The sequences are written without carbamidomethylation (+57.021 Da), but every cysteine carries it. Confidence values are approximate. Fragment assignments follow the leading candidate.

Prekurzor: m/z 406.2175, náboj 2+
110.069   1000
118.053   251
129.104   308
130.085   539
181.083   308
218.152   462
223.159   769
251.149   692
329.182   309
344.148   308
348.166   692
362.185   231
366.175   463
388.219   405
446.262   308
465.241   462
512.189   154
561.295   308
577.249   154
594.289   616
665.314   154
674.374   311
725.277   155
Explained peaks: 218.152 = y2 +AK, 446.262 = y4 +VE, 561.295 = y5 +D, 674.374 = y6 +L, 251.149 = b2 +HL, 366.175 = b3 +D, 465.241 = b4 +V, 594.289 = b5 +E, 665.314 = b6 +A, 129.104 = y1-H2O, 130.085 = y1-NH3, 329.182 = y3-H2O, 348.166 = b3-H2O, 223.159 = a2, 344.148 = internal-DVE, 110.069 = Imm-H
Proposed sequence: HLDVEAK
Confidence in the match: very strong
Error: -3.8 ppm
Explained intensity: 82%
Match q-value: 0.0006
Neutral mass: 810.420 Da
Order not fixed by the main ion series: none

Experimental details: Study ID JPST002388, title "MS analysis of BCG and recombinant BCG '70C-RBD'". Digestion enzyme: trypsin. Mass spectrometer: TripleTOF 5600.